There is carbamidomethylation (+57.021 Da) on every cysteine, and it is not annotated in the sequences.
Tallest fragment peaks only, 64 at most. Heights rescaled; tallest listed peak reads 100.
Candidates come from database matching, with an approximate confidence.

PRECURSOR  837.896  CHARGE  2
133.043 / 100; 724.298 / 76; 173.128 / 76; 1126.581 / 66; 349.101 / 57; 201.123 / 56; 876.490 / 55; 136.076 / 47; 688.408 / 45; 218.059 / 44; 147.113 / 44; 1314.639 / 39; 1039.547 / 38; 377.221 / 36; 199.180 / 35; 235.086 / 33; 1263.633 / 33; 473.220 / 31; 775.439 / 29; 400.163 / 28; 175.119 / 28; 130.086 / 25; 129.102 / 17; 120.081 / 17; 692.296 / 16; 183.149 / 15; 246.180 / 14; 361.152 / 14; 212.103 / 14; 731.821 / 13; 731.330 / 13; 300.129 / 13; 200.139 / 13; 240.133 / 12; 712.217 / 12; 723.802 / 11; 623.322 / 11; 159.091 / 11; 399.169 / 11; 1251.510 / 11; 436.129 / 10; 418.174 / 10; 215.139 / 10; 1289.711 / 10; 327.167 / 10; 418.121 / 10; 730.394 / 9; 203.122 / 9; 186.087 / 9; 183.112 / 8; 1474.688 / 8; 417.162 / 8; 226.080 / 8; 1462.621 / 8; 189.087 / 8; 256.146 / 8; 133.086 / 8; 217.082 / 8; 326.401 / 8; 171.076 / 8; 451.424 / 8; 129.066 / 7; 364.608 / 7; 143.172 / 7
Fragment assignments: 147.113: y1, 246.180: y2, 377.221: y3, 688.408: y6, 775.439: y7, 876.490: y8, 1039.547: y9, 1126.581: y10, 1314.639: y12, 201.123: b2, 361.152: b3, 418.174: b4, 129.102: y1-H2O, 130.086: y1-NH3, 183.112: b2-H2O, 400.163: b4-H2O, 173.128: a2, 171.076: int. TS-H2O, 189.087: int. TS, 215.139: int. TI, 218.059: int. CG, 349.101: int. CGM, 436.129: int. CGMS, 133.043: imm C(cam), 136.076: imm Y
Proposed peptide: SLCGMSYTSPTIMVK (0.99)
Modifications: only the fixed ones | Chemical formula: C71H119N17O23S3 | Monoisotopic mass: 1673.7827 Da | Share of listed intensity explained: 61% | Bond coverage: 11 of 14 | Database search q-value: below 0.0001 | From protein: Expressed protein (TRIADDRAFT_64428, B3SEM6)

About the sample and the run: This one is from Trichoplax sp. H2. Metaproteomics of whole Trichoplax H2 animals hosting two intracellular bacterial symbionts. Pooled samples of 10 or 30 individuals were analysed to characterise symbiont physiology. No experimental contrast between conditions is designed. Sample details: material: whole animals. Cleaved with trypsin. MS/MS on Q Exactive, fragmentation by HCD.